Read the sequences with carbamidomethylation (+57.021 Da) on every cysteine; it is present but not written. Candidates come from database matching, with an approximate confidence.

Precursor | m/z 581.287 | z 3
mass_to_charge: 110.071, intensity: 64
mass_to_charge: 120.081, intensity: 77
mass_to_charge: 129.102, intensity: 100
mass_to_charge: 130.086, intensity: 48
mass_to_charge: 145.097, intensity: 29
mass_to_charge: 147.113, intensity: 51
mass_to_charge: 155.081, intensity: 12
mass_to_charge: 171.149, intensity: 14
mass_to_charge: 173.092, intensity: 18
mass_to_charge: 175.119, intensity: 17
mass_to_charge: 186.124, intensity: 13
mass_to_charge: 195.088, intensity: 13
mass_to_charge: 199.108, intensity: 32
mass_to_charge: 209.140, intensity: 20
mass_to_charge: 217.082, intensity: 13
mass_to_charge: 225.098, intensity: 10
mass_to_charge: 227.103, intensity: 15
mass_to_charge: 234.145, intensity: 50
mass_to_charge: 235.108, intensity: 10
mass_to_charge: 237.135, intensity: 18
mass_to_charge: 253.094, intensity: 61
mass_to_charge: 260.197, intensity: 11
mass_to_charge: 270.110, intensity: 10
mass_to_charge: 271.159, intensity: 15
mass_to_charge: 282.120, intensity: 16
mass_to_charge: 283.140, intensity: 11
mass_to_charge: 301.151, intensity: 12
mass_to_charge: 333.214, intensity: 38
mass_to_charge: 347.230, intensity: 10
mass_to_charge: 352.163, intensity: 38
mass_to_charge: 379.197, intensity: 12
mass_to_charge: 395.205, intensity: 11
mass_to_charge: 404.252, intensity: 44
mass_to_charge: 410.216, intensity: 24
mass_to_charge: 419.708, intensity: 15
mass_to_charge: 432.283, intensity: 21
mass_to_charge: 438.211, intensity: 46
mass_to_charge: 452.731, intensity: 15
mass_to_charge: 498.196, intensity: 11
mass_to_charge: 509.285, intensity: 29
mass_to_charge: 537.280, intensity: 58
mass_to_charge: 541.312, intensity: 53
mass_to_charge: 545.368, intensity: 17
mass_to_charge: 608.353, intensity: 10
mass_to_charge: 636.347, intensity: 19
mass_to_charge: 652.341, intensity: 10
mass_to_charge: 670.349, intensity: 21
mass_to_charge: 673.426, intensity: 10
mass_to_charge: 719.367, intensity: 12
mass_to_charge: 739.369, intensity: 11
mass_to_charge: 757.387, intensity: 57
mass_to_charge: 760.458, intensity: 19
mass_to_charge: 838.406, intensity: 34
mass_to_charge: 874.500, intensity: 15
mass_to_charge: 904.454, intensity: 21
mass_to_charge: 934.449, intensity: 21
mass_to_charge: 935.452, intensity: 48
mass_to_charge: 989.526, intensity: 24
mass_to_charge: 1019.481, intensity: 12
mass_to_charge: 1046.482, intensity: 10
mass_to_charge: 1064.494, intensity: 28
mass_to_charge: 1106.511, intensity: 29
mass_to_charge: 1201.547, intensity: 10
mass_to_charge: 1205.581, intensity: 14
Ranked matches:
* GKDHVVSDFSEHGSLK 0.99
Mods: none | Formula: C75H116N22O26 | Explained intensity: 71% | Bonds covered: 14 of 15 | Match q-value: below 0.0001 | Protein: Delta-1-pyrroline-5-carboxylate synthase (ALDH18A1, P54886) | Protein positions: 766-781 | Protein's organism: Homo sapiens | Observed mass: 1740.839 Da | Order not shown by the fragments: G1-K2
Fragment matches: 147.113 [y1+], 260.197 [y2+], 347.230 [y3+], 404.252 [y4+], 541.312 [y5+], 271.159 [y5++], 670.349 [y6+], 757.387 [y7+], 379.197 [y7++], 904.454 [y8+], 452.731 [y8++], 1019.481 [y9+], 1106.511 [y10+], 1205.581 [y11+], 186.124 [b2+], 301.151 [b3+], 438.211 [b4+], 537.280 [b5+], 636.347 [b6+], 838.406 [b8+], 419.708 [b8++], 1201.547 [b11+], 129.102 [y1-H2O+], 130.086 [y1-NH3+], 652.341 [y6-H2O+], 739.369 [y7-H2O+], 283.140 [b3-H2O+], 410.216 [a4+], 509.285 [a5+], 608.353 [a6+], 195.088 [int HG], 209.140 [int HV-CO], 217.082 [int SE], 225.098 [int DH-CO], 235.108 [int FS], 237.135 [int HV], 253.094 [int DH], 282.120 [int HGS], 352.163 [int DHV], 395.205 [int HGSL], 110.071 [imm H], 120.081 [imm F]

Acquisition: Species sampled: Homo sapiens. Sample conditions: strain: HEK293T; material: cells; genotype: control vector; treatment: control (empty vector); extract: anti-Flag immunoprecipitation. Peptides were produced with trypsin as the protease. The peptide ions were fragmented by HCD; the mass spectrometer was Orbitrap Fusion Lumos.